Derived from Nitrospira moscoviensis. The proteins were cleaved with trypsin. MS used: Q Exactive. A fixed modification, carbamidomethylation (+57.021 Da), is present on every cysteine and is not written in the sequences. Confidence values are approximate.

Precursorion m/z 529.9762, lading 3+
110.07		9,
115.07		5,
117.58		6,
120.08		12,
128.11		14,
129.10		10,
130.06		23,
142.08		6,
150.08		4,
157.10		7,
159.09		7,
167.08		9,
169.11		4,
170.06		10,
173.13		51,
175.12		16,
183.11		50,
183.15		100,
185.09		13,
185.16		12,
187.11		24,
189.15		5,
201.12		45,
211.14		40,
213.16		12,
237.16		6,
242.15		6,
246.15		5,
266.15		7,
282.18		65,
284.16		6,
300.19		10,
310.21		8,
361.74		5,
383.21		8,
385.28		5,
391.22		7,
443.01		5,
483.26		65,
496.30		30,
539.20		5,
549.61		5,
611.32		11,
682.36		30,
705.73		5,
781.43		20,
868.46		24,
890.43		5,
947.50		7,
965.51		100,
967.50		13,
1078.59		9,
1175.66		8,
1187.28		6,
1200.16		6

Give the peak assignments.
y1 +R	175.12
y2 +A	246.15
y3 +H	383.21
y4 +L	496.30
y5 +D	611.32
y6 +A	682.36
y7 +V	781.43
y7++	391.22
y8 +S	868.46
y9 +P	965.51
y9++	483.26
y10 +I	1078.59
b2 +VT	201.12
b3 +V	300.19
y9-H2O	947.50
b2-H2O	183.11
b3-H2O	282.18
a2	173.13
int PS-CO	157.10
int PS-H2O	167.08
int LP-CO	183.15
int PS	185.09
int VL-CO	185.16
int SV	187.11
int LP	211.14
int VL	213.16
int PSV-H2O	266.15
int PSV	284.16
int VLP	310.21
Imm-H	110.07

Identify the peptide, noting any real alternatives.
VTVLPIPSVADLHAR
Confidence: 0.99

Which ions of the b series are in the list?
b2 and b3.

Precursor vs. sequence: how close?
The m/z should be 529.9788 in theory, so the error is -4.8 ppm.

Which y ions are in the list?
y1, y2, y3, y4, y5, y6, y7, y8, y9 and y10.